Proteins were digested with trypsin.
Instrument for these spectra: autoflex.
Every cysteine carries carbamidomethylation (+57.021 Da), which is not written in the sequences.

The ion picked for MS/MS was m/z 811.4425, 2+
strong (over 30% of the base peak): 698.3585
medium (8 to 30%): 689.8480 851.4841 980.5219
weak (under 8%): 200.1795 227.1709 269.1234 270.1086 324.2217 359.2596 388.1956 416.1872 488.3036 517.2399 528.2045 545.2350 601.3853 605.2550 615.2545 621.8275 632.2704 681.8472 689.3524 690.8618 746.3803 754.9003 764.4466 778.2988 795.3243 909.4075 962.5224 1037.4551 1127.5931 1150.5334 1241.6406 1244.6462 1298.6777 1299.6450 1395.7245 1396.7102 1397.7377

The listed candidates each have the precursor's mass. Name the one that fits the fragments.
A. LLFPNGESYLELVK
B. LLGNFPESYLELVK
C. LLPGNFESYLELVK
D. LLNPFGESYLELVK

Chosen: C (LLPGNFESYLELVK).

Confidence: very high, 99%
Peak identities: b2 at 227.1709, int. PGN at 269.1234, b3 at 324.2217, y3 at 359.2596, int. PGNF at 416.1872, y4 at 488.3036, int. PGNFE at 545.2350, y5 at 601.3853, y12-18^2 at 689.3524, y12-17^2 at 689.8480, y12^2 at 698.3585, y13-17^2 at 746.3803, y13^2 at 754.9003, y6 at 764.4466, y7 at 851.4841, y8-18 at 962.5224, y8 at 980.5219, y9 at 1127.5931, y10 at 1241.6406, y11 at 1298.6777, y12 at 1395.7245